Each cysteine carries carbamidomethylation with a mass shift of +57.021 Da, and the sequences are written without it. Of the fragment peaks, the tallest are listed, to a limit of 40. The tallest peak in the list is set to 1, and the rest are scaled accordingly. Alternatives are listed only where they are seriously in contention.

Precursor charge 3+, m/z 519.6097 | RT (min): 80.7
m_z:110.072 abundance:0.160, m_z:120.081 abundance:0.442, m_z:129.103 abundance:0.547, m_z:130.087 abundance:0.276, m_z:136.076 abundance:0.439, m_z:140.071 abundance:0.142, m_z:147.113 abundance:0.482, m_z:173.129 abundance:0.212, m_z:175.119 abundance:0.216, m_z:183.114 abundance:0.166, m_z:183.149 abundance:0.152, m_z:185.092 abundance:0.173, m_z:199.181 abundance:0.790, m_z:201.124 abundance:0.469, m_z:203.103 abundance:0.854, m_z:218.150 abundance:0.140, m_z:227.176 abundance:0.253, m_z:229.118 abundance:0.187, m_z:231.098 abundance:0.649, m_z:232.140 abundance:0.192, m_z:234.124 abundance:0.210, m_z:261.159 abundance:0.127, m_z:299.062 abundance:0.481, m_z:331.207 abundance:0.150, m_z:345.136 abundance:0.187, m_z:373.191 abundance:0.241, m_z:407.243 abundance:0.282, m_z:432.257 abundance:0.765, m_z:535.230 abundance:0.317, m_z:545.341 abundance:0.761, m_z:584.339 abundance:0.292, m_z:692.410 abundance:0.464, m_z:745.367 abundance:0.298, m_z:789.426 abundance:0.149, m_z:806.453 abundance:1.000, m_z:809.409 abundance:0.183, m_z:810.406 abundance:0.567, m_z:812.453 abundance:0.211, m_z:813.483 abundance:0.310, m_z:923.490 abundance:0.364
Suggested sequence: KNDLILDPINCNK (confidence 0.90)
Modifications: only the fixed ones | Molecular formula: C66H113N19O22S | Calculated mass: 1555.8028 Da | Matched intensity: 20% | Bonds covered: 5 of 12 | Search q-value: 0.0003 | Protein match: Translation initiation factor eIF2B subunit gamma (GCD1, P09032) | Position in protein: 346-358 | Species: Saccharomyces cerevisiae | Residues the ladder does not order: K1-I5, L6-D7, P8-I9, N10-C11
Peak labels: [(129.103, "y1-H2O"), (147.113, "y1"), (535.230, "y4"), (745.367, "y6"), (584.339, "b5"), (130.087, "y1-NH3"), (373.191, "y6^2+"), (812.453, "b7"), (261.159, "y2")]

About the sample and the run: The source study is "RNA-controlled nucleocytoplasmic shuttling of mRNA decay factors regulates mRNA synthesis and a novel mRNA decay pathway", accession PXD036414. This sample is of Saccharomyces cerevisiae origin. The sample: treatment: anti-FLAG pull-down (bait Xrn1-FLAG); extract: SDS-PAGE in-gel tryptic digest. Protease: trypsin. Fragmentation was carried out by HCD, with Q Exactive as the instrument.